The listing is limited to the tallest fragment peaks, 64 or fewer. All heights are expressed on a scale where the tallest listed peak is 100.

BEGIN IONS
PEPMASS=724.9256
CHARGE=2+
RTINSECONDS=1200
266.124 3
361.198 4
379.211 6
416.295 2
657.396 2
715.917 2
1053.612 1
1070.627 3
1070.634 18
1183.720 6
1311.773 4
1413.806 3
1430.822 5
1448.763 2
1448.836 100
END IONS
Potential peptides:
1. HQIPQSVKDKLR (confidence 0.90)
Calculated monoisotopic mass: 1447.8259 Da | Precursor error: +7.4 ppm | Share of listed intensity explained: 91% | Cleavages seen: 4 of 11
Ions assigned: 1448.836 precursor | 1070.634 y9 | 379.211 b3 | 1183.720 y10 | 361.198 b3-H2O | 1311.773 y11 | 266.124 b2 | 715.917 precursor-H2O 2+ | 416.295 y3 | 1053.612 y9-NH3

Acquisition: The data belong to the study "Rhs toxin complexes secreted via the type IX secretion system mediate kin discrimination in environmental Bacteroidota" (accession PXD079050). The sample was sourced from Chryseobacterium nematophagum. Sample conditions: material: culture supernatant (secreted proteins); genotype: wild type; time: overnight culture; extract: TCA precipitation. Enzyme: trypsin. Tandem mass spectra were obtained on timsTOF HT.